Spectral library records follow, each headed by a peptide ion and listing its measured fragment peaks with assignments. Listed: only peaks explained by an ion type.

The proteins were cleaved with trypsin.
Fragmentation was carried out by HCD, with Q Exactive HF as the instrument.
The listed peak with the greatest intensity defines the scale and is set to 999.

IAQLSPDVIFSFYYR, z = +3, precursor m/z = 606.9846
136.076 125 Y immonium
157.134 94 a2
173.129 31 internal LS-CO
175.119 188 y1
185.129 116 b2
200.103 82 internal AQ
201.124 32 internal LS
207.113 175 internal FS-CO
213.087 171 internal PD
233.165 68 internal IF-CO
235.108 102 internal FS
242.150 42 internal QL
261.159 37 internal IF
300.119 67 internal SPD
312.155 187 internal PDV
313.187 231 b3
321.155 88 y2-NH3
329.182 32 internal QLS
338.183 122 y2
399.188 71 internal SPDV
400.219 67 internal AQLS
425.239 80 internal PDVI
426.272 67 b4
484.218 53 y3-NH3
495.293 82 b5-H2O
496.274 39 b5-NH3
501.246 281 y3
513.305 155 b5
648.314 384 y4
725.382 143 b7
735.346 836 y5
796.455 38 a8
806.441 74 b8-H2O
824.451 269 b8
864.404 67 y6-H2O
882.414 999 y6
937.531 57 b9
995.499 145 y7
1306.642 34 y10
Confidence: 99%

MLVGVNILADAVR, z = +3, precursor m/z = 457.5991
104.053 172 M immonium
129.103 54 internal VG-CO
157.097 48 internal VG
158.092 31 y1-NH3
175.119 249 y1
187.072 26 internal AD
214.119 33 internal VN
217.137 394 a2
245.132 182 b2
257.160 41 y2-NH3
258.108 44 internal ADA
271.141 104 internal GVN
274.188 44 y2
344.201 34 b3
345.225 440 y3
370.208 46 internal VGVN
401.222 137 b4
460.251 417 y4
531.289 999 y5
597.306 105 b6-NH3
614.332 186 b6
644.372 440 y6
727.414 96 b7
757.455 44 y7
871.497 37 y8
1027.592 27 y10
Confidence: 99%